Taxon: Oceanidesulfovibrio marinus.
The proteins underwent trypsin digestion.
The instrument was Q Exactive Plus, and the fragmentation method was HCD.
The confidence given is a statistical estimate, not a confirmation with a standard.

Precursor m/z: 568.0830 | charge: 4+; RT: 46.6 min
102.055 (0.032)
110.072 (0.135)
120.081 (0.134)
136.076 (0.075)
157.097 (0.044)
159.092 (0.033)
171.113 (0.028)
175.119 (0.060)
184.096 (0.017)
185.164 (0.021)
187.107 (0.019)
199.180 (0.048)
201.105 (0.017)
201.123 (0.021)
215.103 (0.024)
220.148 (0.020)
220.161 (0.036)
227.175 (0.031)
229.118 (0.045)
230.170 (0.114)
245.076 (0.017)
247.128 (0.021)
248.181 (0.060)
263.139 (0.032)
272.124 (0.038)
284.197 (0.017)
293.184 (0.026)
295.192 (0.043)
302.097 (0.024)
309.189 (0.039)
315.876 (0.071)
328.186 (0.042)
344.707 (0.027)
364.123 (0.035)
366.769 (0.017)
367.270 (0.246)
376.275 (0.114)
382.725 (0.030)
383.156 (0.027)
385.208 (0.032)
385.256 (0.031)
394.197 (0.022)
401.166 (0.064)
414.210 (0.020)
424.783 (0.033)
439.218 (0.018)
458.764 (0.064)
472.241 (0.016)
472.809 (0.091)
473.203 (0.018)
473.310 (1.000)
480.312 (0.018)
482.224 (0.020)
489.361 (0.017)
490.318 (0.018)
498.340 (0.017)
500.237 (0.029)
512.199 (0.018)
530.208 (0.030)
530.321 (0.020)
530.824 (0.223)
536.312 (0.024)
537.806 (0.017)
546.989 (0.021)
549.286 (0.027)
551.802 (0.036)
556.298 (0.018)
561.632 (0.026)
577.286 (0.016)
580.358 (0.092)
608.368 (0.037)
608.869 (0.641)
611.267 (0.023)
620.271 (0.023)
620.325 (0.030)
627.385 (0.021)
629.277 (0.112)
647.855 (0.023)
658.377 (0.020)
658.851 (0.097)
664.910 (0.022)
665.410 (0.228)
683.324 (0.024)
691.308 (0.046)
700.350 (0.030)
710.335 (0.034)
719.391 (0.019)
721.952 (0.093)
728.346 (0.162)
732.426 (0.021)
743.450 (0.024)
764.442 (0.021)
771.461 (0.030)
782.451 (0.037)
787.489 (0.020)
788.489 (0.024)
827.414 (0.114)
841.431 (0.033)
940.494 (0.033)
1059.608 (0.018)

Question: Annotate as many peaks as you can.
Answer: y4^2+ at 473.310 | y7^2+ at 608.869 | y2^2+ at 367.270 | y8^2+ at 665.410 | y5^2+ at 530.824 | b7 at 728.346 | y1 at 376.275 | whole tag at 230.170 | b8 at 827.414 | b6 at 629.277 | y9^2+ at 721.952 | y6^2+ at 580.358 | y4^3+ at 315.876 | b4 at 401.166 | int(IL-28) at 199.180 | int(EV) at 229.118 | b2 at 157.097 | int(VEV) at 328.186 | b3 at 272.124 | b7-18 at 710.335 | b9 at 940.494 | y3^2+ at 424.783 | imm(E) at 102.055 | int(LGVD) at 385.208 | int(IL) at 227.175 | a7 at 700.350 | b5 at 500.237 | int(LG) at 171.113 | b4-18 at 383.156 | int(VD) at 215.103 | int(GDE) at 302.097 | b6-18 at 611.267 | int(EV-28) at 201.123 | b5-18 at 482.224 | int(VD-28) at 187.107 | int(DE) at 245.076 | int(ILG) at 284.197 | a5 at 472.241

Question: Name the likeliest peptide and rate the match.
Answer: VGDEVEVVILGVDPDK[TMT6plex]K[TMT6plex]
How sure: 0.99

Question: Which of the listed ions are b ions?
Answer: b2, b3, b4, b5, b6, b7, b8 and b9.

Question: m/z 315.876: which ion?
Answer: m/z 315.876 is assigned as y4^3+, that is, the last 4 residues (PDKK), charge 3+.

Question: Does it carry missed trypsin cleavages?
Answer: It contains 1, located after K16.